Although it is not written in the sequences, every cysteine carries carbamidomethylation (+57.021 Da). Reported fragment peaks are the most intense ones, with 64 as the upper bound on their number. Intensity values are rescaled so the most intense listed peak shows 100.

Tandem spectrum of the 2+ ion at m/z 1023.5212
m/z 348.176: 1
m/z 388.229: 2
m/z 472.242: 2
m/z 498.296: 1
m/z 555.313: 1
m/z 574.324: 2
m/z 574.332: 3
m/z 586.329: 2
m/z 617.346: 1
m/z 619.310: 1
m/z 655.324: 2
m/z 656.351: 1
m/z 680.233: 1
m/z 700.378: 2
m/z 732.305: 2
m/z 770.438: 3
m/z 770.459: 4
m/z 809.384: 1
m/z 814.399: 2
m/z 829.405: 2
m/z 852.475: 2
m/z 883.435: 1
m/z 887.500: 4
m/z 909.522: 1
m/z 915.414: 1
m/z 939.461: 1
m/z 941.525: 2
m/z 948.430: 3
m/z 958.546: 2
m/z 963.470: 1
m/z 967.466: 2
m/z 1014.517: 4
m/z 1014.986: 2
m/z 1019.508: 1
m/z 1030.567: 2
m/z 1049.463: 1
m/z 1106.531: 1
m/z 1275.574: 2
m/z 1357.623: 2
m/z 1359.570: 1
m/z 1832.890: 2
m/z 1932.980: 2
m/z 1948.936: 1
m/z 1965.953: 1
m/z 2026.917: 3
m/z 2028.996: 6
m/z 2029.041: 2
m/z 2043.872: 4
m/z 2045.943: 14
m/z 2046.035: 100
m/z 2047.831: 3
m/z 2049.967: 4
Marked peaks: 388.229 (y4) | 574.332 (y6) | 770.459 (y8) | 941.525 (y10) | 1932.980 (y18) | 586.329 (b5) | 700.378 (b6) | 829.405 (b7) | 1014.517 (precursor-H2O^2) | 1014.986 (precursor-NH3^2) | 2046.035 (precursor)
Call: LPFDLNEFEGNPVSVGVGR 90%
Chemical formula: C92H140N24O29
Calculated mass: 2045.0218 Da
Explained intensity: 58%
Bonds covered: 8 of 18
Protein's organism: Chryseobacterium nematophagum
Neutral mass: 2045.028 Da
Order not shown by the fragments: P2-L5, F8-E9, G10-N11, P12-V13, S14-V15, G16-R19

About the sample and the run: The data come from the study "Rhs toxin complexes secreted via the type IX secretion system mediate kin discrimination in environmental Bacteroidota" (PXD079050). Sample organism: Chryseobacterium nematophagum. Conditions of this sample: material: culture supernatant (secreted proteins); time: overnight culture; extract: TCA precipitation. The proteins underwent trypsin digestion. Tandem mass spectra were obtained on timsTOF HT.